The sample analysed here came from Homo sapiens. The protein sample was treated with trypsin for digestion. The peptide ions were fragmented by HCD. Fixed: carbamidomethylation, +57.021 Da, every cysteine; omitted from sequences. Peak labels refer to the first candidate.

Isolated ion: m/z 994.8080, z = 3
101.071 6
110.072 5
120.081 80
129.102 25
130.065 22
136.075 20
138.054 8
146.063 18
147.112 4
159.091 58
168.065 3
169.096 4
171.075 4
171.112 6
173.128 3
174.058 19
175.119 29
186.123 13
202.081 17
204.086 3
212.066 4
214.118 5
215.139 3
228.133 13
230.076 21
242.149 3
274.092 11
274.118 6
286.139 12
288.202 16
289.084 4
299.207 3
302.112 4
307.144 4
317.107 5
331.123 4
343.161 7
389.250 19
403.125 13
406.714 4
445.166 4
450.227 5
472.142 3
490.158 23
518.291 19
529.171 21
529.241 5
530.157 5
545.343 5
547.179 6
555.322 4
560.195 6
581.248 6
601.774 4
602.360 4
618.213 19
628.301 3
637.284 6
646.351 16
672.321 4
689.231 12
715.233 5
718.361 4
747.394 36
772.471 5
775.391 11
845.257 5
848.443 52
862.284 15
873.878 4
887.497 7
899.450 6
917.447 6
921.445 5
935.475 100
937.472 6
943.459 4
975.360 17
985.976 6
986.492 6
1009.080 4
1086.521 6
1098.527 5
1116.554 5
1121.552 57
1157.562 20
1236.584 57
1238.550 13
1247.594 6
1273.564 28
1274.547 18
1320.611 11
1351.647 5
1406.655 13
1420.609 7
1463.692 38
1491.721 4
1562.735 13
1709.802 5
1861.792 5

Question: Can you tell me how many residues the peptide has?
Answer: 27 residues.

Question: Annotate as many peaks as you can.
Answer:
Imm-Q: 101.071
Imm-F: 120.081
Imm-W: 159.091
IG internal: 171.112
y1+: 175.119
y3-H2O++: 186.123
NS internal: 202.081
VGG internal: 214.118
TL internal: 215.139
GGL internal: 228.133
WS internal: 274.118
GLD internal: 286.139
y2+: 288.202
IGK internal: 299.207
DW internal: 302.112
SGAD internal: 331.123
GGLD internal: 343.161
y3+: 389.250
y4+: 518.291
b5-NH3+: 530.157
b12++: 637.284
y5+: 646.351
b7-H2O+: 715.233
y6+: 747.394
b8-NH3+: 845.257
y7+: 848.443
b8+: 862.284
y8+: 935.475
y9+: 1121.552
y10+: 1236.584
b12+: 1273.564
y13+: 1463.692

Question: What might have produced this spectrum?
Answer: (carb)-MNNSGADEIGKLFVGGLDWSTTQETLR
P(correct): 90%